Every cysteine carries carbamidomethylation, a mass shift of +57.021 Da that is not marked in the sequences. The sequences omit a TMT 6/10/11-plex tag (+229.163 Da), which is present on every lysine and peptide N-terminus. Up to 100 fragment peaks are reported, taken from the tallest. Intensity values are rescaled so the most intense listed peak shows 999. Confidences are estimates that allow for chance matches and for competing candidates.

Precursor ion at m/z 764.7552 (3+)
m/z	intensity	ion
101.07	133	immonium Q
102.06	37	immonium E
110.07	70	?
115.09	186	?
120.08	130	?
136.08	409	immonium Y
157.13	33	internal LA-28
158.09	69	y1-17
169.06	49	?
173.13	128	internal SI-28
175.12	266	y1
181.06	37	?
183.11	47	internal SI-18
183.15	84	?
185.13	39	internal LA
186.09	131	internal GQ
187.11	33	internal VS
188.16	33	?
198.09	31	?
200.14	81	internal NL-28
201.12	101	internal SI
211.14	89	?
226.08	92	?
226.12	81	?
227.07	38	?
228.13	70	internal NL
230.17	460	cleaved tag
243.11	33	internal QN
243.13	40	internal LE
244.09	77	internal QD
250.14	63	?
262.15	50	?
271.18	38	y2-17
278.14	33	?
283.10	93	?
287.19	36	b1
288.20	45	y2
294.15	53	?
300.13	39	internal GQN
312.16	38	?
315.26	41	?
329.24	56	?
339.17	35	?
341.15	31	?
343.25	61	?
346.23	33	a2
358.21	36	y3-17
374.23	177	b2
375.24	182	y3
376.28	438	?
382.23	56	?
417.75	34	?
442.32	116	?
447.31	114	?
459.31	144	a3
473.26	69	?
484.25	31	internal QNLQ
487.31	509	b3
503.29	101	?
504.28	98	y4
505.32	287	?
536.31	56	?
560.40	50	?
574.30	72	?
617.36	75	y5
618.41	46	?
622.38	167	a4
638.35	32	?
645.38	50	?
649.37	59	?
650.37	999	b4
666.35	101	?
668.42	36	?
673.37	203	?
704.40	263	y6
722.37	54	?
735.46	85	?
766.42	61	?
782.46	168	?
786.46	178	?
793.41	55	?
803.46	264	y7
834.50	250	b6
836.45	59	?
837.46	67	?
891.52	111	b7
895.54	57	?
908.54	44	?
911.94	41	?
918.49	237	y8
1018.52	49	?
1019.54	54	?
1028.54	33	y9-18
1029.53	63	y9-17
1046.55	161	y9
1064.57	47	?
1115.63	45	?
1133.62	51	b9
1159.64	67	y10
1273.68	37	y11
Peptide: GSIYLAGQNLQDVSLESLR, 99%
Mods: only the fixed ones
Chemical formula: C97[13C]4H167N26[15N]O33
Precursor mass error: +4.9 ppm
Explained intensity: 59%
Order not fixed by the main ion series: L5-A6

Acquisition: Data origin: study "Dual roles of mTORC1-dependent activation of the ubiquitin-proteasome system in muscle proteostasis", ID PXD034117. In terms of species, the sample is from Mus musculus. Recorded for this sample: material: skeletal muscle. Enzyme: trypsin. Analysis was carried out on Q Exactive HF.